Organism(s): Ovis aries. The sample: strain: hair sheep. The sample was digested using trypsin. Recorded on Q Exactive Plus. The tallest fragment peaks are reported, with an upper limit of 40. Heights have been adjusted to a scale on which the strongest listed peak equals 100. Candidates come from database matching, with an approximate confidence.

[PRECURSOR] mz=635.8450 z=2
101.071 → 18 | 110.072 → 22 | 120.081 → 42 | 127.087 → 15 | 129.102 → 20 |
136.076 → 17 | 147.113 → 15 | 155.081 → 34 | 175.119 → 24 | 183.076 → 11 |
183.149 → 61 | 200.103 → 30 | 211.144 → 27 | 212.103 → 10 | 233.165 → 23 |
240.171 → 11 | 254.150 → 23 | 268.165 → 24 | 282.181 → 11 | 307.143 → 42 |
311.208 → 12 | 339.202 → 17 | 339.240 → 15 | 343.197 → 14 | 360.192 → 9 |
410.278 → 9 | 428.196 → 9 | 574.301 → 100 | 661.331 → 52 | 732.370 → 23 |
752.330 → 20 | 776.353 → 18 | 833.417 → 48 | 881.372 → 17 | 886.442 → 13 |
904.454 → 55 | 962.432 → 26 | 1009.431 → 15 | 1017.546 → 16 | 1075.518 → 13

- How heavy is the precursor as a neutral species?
  In daltons, 1269.675, from (m/z − 1.00728) × 2.

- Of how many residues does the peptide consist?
  Number of residues: 13.

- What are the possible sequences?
  VGPLATASPGLC[+57.0215]K
Chance of being right: 99%

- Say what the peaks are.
  574.301,y5
183.149,internal PL-CO
904.454,y9
661.331,y6
833.417,y8
307.143,y2
155.081,internal GP
211.144,internal PL
268.165,internal GPL
254.150,b3
732.370,y7
129.102,a2
339.202,internal GPLA
1017.546,y10
147.113,y1
127.087,internal GP-CO
886.442,y9-H2O
282.181,internal PLA
428.196,internal PGLC[+57.0215]